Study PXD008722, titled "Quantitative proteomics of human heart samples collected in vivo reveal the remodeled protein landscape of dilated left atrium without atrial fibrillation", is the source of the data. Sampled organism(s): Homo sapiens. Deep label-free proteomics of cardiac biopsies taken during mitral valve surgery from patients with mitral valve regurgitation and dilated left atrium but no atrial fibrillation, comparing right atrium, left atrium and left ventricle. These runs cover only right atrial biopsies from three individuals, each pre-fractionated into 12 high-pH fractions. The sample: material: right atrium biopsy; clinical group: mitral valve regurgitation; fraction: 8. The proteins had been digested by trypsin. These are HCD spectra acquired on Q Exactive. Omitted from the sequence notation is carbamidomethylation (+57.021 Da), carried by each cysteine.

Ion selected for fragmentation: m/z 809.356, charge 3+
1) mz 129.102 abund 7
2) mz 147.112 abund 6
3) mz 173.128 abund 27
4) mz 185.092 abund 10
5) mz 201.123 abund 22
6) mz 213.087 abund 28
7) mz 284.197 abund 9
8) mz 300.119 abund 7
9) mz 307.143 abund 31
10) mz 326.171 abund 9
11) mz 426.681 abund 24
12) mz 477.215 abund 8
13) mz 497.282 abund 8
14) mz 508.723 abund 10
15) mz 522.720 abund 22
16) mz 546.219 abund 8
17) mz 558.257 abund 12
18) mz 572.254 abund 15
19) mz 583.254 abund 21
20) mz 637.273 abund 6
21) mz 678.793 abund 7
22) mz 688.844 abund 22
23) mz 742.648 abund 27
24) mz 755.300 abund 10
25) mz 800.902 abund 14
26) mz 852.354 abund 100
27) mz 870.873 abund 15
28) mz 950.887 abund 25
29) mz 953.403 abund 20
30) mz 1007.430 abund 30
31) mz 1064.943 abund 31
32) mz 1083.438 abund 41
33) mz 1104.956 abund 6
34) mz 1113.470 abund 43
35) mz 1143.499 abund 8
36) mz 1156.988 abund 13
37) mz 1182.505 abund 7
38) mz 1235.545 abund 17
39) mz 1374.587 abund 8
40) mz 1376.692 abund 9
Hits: unassigned